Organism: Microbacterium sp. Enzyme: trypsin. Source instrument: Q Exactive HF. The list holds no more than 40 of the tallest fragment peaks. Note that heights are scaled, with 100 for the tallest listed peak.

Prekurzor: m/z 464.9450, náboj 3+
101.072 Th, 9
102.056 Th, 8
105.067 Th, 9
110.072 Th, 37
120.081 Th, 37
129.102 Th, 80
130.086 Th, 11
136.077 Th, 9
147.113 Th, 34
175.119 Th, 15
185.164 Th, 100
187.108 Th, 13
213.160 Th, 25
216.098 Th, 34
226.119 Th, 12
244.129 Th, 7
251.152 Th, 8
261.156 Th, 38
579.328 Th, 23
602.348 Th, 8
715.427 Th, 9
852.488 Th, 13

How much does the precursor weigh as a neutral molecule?
1391.813 Da = 3 × (m/z − 1.00728).

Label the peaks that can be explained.
147.113: y_1 +K, 261.156: y_2 +N, 602.348: y_5 +LVE, 715.427: y_6 +L, 852.488: y_7 +H, 213.160: b_2 +VL, 129.102: y_1-H2O, 130.086: y_1-NH3, 244.129: y_2-NH3, 185.164: a_2, 216.098: int. SQ, 251.152: int. LH, 101.072: imm Q, 102.056: imm E, 110.072: imm H

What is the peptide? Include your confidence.
VLSQLHLLVENK, confident

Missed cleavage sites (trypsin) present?
Missed cleavages: none.

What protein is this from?
acyl-CoA oxidase (F6W70_12080, A0AAD3X0T1, Microbacterium maritypicum), residues 68 to 79 (other genes whose proteins hold it: 3).

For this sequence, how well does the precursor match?
Against the calculated m/z of 464.9452, the error is -0.3 ppm.

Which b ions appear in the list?
b2.